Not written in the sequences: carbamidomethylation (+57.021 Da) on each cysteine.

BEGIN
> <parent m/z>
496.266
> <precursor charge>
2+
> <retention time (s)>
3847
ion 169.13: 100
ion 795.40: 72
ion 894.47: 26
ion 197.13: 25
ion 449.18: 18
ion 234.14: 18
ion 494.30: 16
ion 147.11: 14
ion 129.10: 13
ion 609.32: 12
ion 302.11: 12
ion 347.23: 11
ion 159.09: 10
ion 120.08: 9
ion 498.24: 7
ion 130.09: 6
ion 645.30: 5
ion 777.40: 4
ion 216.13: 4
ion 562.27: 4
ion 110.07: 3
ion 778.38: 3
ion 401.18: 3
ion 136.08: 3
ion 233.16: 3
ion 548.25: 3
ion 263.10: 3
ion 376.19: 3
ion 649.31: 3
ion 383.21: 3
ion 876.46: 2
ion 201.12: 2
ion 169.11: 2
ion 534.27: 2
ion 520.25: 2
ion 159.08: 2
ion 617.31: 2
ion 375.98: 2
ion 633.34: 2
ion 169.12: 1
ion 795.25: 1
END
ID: PVWDFLSK (0.99)
Monoisotopic mass: 990.5175 Da; Share of listed intensity explained: 94%; Backbone bonds with an ion: 7 of 7; Order not shown by the fragments: none
Peak annotations: 169.13 -> a2, 795.40 -> y6, 894.47 -> y7, 197.13 -> b2, 449.18 -> int. WDF, 234.14 -> y2, 494.30 -> y4, 147.11 -> y1, 129.10 -> y1-H2O, 609.32 -> y5, 302.11 -> int. WD, 347.23 -> y3, 159.09 -> Imm-W, 120.08 -> Imm-F, 498.24 -> b4, 130.09 -> y1-NH3, 645.30 -> b5, 777.40 -> y6-H2O, 216.13 -> y2-H2O, 562.27 -> int. WDFL, 778.38 -> y6-NH3, 401.18 -> int. VWD, 548.25 -> int. VWDF, 263.10 -> int. DF, 376.19 -> int. DFL, 383.21 -> b3, 876.46 -> y7-H2O, 201.12 -> int. LS, 617.31 -> a5

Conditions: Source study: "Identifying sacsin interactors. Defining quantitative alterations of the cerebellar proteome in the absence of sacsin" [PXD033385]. Organisms in this study: Homo sapiens and Mus musculus. Recorded for this sample: strain: C57BL/6; material: cerebellum; genotype: wild type; extract: whole tissue lysate (8 M urea); method: Orbitrap Exploris 480. The peptides result from digestion with trypsin. Fragmentation used: HCD.